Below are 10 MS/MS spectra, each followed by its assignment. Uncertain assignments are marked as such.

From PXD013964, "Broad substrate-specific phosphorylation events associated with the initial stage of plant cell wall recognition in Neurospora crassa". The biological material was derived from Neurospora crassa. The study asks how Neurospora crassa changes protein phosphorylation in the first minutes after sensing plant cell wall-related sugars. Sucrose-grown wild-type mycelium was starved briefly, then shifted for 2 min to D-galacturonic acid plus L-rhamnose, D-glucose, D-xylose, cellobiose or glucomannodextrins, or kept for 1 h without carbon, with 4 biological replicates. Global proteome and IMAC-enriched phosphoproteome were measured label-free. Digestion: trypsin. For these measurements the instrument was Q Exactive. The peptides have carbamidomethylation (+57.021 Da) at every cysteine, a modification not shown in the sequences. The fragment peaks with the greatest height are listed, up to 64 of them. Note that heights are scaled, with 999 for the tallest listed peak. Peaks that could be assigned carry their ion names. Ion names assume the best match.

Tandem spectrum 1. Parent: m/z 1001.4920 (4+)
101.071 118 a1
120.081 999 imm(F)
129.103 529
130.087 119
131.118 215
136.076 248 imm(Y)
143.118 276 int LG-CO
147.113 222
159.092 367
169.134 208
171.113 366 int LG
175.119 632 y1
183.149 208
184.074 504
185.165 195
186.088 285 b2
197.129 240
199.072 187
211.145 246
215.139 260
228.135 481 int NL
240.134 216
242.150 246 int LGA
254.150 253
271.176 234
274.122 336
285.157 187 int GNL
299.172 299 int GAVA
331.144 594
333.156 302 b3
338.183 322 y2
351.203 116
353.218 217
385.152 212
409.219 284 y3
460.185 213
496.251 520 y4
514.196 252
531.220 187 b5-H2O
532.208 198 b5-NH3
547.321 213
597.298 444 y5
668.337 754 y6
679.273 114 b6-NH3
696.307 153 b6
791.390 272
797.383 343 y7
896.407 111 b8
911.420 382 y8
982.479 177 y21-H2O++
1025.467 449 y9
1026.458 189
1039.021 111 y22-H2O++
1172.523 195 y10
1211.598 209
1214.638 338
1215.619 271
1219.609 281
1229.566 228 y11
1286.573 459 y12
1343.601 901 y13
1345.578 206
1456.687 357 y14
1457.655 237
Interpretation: QGFSEFLSGQANNNQGNLLGAVAGGILGGGFNNEATSAYR via the M+2 peak
ID confidence: moderate
Other possibilities: QGFSEFLSGQANN[Deamidated]NQGNLLGAVAGGILGGGFNNEATSAYR via the M+1 peak (very low); QGFSEFLSGQANNN[Deamidated]QGNLLGAVAGGILGGGFNNEATSAYR via the M+1 peak (very low); QGFSEFLSGQAN[Deamidated]NNQGNLLGAVAGGILGGGFNNEATSAYR via the M+1 peak (very low)
Either deamidation, or the instrument picked a heavier isotope.

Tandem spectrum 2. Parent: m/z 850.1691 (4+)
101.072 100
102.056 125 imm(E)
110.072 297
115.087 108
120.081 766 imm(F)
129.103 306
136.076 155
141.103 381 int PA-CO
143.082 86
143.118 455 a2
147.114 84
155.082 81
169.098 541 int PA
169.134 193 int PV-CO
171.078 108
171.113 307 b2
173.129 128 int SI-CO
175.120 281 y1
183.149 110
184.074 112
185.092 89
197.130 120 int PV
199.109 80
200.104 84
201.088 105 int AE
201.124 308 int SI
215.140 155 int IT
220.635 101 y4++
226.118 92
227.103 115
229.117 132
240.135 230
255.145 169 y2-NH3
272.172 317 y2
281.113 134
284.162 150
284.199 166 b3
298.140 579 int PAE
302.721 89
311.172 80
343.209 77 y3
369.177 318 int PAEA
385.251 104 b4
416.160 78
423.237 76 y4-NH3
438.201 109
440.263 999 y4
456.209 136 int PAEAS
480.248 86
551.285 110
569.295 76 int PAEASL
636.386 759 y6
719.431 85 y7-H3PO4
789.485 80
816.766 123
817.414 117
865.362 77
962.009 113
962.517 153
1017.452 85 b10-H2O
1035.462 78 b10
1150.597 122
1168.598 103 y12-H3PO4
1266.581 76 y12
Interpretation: GIITDDAFDSITSLLPAEASLSSTSST[Phospho]PVPAPR via the M+1 peak
ID confidence: moderate
Other possibilities: none close

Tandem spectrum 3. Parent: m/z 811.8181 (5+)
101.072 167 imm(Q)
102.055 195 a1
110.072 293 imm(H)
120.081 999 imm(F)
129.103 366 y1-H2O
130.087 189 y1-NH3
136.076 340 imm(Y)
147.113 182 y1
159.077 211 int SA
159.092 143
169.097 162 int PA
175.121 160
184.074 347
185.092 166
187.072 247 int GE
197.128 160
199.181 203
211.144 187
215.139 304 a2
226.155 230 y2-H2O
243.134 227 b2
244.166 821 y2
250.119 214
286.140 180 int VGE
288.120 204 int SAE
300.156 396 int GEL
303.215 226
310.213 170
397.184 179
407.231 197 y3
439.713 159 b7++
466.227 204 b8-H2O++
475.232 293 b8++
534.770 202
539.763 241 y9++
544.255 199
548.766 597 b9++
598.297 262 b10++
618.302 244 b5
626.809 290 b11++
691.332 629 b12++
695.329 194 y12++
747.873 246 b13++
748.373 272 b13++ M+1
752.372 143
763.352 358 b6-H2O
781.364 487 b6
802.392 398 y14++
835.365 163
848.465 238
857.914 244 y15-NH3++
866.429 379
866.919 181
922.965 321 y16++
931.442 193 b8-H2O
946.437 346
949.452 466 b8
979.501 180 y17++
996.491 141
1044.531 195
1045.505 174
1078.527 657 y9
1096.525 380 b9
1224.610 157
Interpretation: ELHHTYPAFVGELITTSAELLQTLSSHPDAEKMYPK via the M+1 peak
ID confidence: very high
Other possibilities: none close
Bonds covered: 18 of 35 | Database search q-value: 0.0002 | Order taken from the database: E1-L2, H3-T5, I14-E19, L21-Q22, T23-L24, S25-H27, P28-M33

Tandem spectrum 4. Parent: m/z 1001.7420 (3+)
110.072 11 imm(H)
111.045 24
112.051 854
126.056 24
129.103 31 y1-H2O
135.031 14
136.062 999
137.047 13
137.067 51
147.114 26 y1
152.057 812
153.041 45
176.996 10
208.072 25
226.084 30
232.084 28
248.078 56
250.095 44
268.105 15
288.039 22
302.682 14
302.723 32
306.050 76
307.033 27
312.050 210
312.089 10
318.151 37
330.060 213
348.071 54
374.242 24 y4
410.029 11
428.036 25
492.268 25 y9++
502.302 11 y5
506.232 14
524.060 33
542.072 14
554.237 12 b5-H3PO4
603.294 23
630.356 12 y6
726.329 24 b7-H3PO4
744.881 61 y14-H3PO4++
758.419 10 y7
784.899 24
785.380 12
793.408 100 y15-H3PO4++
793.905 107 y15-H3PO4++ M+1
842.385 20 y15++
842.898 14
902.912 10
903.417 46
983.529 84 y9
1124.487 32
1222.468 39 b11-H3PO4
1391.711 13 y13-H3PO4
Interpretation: T[Phospho]MTHTATS[Phospho]NTNPPPS[Phospho]NQPQQQQGGIK
ID confidence: very low
Other possibilities: T[Phospho]MTHTATSNT[Phospho]NPPPS[Phospho]NQPQQQQGGIK (very low); TMT[Phospho]HTATS[Phospho]NTNPPPS[Phospho]NQPQQQQGGIK (very low); TMTHT[Phospho]ATS[Phospho]NTNPPPS[Phospho]NQPQQQQGGIK (very low)
The doubt is over which residue is modified.

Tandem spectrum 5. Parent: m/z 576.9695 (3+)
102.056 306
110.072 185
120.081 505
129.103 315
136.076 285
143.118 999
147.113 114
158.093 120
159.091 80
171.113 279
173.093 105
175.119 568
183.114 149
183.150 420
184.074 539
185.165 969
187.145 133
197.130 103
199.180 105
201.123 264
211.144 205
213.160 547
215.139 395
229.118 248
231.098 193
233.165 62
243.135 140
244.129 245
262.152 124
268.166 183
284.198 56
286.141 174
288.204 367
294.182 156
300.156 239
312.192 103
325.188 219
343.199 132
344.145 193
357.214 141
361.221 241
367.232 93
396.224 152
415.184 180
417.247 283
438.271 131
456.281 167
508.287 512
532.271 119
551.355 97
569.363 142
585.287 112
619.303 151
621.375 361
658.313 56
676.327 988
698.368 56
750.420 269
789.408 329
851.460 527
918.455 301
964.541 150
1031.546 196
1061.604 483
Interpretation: unassigned

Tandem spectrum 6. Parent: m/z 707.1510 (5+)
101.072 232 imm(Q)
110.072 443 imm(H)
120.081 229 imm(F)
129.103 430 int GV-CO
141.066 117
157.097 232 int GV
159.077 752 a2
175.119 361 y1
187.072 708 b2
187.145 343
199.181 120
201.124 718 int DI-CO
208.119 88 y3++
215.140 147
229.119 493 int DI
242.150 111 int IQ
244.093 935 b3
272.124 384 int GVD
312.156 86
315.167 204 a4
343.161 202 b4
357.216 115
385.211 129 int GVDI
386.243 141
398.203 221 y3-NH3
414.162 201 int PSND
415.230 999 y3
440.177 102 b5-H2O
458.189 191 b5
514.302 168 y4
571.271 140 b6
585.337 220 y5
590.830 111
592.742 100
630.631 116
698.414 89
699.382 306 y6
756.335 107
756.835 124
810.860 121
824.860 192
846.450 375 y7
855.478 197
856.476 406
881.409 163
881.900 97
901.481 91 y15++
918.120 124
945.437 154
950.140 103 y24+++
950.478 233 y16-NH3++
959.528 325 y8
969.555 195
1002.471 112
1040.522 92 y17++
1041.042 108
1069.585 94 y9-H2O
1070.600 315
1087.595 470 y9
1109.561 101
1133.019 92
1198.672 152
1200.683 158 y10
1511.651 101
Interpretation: DAGVDIIPSNDFAHYDHVLDHIQLFNAVPE[Methyl]R
ID confidence: high
Other possibilities: none close
Bonds covered: 17 of 30 | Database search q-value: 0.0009 | Order taken from the database: D1-A2, P8-H14, Y15-D16, H17-H21, P29-E30

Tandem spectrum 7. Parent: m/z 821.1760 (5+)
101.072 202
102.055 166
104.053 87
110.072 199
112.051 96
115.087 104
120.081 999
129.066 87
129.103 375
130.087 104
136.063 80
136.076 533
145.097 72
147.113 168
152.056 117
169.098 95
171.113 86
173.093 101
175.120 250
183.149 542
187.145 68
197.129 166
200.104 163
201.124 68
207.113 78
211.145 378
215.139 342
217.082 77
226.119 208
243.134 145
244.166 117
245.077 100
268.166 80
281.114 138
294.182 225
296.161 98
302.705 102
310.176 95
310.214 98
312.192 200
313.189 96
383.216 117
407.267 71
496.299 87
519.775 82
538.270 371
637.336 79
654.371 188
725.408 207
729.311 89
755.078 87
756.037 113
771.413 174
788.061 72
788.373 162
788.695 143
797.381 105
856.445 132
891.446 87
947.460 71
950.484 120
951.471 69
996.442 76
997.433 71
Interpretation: no confident match

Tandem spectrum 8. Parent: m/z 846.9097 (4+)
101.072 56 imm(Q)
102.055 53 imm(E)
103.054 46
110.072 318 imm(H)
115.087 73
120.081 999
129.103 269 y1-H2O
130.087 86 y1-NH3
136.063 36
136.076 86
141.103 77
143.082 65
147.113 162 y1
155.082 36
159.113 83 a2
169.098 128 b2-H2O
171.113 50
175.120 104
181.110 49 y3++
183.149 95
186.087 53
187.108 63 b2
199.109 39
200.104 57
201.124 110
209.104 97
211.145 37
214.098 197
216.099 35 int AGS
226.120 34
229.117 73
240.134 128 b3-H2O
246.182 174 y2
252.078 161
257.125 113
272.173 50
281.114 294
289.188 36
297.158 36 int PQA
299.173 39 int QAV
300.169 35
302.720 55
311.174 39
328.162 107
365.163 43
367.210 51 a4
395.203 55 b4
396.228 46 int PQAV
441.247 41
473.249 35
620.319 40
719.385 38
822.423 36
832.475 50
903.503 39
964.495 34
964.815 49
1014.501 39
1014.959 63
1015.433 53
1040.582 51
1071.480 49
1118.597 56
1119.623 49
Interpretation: SVAHSQTEAGSLIAERPRPESNPQAVT[Phospho]EDVK via the M+1 peak
ID confidence: very low
Other possibilities: SVAHSQTEAGSLIAERPRPES[Phospho]NPQAVTEDVK via the M+1 peak (very low); SVAHS[Phospho]QTEAGSLIAERPRPESNPQAVTEDVK via the M+1 peak (very low); SVAHSQTEAGS[Phospho]LIAERPRPESNPQAVTEDVK via the M+1 peak (very low)
The doubt is over which residue is modified.

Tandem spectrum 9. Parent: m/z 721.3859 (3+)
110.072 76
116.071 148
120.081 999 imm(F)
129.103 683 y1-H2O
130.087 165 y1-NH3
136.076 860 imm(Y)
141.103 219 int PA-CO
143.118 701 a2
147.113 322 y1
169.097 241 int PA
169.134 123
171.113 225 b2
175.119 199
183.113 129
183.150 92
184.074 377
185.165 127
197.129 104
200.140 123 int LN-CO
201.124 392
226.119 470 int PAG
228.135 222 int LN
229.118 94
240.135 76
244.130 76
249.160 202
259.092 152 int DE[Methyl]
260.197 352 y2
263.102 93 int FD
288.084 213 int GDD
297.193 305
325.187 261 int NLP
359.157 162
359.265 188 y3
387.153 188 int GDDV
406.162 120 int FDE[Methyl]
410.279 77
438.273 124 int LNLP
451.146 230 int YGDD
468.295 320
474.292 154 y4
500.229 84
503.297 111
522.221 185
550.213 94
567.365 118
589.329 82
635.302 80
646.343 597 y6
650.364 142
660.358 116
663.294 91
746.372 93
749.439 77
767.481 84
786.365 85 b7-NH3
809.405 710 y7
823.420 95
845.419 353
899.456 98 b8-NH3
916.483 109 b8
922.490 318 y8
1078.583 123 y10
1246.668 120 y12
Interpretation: GIFDE[Methyl]LNLPAGVLYGDDVLK
ID confidence: low
Other possibilities: GIFD[Methyl]ELNLPAGVLYGDDVLK (very low)
The doubt is over which residue is modified.

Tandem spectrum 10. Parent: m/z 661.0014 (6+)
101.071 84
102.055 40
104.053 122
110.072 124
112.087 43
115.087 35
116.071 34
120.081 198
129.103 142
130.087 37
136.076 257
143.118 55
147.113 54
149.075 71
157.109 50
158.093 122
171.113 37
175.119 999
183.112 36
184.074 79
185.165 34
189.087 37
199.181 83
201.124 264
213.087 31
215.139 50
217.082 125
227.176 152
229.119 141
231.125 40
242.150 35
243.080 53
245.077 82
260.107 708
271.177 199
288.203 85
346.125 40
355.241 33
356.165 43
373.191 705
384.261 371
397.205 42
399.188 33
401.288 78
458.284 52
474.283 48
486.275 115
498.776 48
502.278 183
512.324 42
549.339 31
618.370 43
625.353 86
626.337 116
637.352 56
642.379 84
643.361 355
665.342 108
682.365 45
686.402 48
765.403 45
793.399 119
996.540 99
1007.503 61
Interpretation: unknown